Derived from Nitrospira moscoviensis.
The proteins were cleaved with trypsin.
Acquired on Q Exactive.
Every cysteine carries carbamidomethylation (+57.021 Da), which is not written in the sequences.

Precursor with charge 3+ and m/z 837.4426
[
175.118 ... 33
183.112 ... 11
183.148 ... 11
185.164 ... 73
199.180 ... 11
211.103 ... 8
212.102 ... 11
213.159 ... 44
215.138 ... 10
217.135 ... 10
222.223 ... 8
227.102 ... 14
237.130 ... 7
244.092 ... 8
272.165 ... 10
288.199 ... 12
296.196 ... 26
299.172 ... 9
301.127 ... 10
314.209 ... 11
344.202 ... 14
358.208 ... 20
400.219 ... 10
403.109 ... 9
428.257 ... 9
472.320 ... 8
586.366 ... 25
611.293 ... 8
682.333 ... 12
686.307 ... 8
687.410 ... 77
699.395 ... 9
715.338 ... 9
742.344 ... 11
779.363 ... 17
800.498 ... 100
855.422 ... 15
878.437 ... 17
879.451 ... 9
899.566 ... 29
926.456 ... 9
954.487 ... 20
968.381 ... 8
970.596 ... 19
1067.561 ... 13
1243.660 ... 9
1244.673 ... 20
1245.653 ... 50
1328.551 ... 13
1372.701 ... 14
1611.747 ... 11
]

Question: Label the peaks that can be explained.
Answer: 175.118 [y1+ +R], 288.199 [y2+ +L], 472.320 [y4+ +AL], 586.366 [y5+ +N], 687.410 [y6+ +T], 800.498 [y7+ +L], 899.566 [y8+ +V], 970.596 [y9+ +A], 1372.701 [y13+], 213.159 [b2+ +LV], 344.202 [b3+ +M], 855.422 [b7+], 954.487 [b8+ +V], 1067.561 [b9+ +L], 1611.747 [b15+], 185.164 [a2+], 215.138 [LT internal], 244.092 [ADG internal], 296.196 [VLT-H2O internal], 299.172 [NAL internal], 314.209 [VLT internal], 400.219 [LTNA internal], 403.109 [DGDD internal]

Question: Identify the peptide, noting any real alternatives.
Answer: LVMLTCHVLADGDDAVLTNALLR
Est. probability: 90%